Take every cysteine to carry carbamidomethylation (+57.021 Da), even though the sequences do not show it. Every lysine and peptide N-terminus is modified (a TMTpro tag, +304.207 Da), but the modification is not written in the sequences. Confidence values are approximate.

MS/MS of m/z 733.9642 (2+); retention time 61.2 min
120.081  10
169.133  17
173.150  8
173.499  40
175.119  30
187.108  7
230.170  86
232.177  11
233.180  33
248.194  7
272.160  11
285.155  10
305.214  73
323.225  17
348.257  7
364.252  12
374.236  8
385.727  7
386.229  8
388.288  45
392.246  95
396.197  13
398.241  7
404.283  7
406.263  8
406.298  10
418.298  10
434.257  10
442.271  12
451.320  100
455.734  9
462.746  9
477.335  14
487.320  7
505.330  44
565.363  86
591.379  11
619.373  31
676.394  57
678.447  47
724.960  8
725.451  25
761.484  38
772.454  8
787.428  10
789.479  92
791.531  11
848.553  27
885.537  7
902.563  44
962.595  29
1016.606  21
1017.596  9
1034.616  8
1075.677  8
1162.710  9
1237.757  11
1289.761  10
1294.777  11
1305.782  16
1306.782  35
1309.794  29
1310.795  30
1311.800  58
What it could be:
1) SINGLINK, 99%
PTMs: only the fixed ones | Chemical formula: C53[13C]14H117N13[15N]4O18 | Monoisotopic mass: 1465.9114 Da | Backbone bonds with an ion: 7 of 7 | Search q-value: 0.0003 | Measured neutral mass: 1465.914 Da
Labelled peaks: 285.16 = int(ING), 305.21 = tag ion, 364.25 = a1, 392.25 = b1, 398.24 = int(INGL), 451.32 = y1, 477.34 = a2, 487.32 = b2-H2O, 505.33 = b2, 565.36 = y2, 591.38 = a3, 619.37 = b3, 676.39 = b4, 678.45 = y3, 724.96 = precursor-H2O++, 725.45 = precursor-NH3++, 761.48 = a5, 772.45 = b5-NH3, 789.48 = b5, 791.53 = y4, 848.55 = y5, 885.54 = b6-NH3, 902.56 = b6, 962.60 = y6, 1016.61 = b7, 1075.68 = y7

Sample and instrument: Taxon: Rattus norvegicus. Experimental condition: material: whole brain. Proteins were subjected to digestion with trypsin. Acquisition details: instrument Orbitrap Fusion, fragmentation HCD.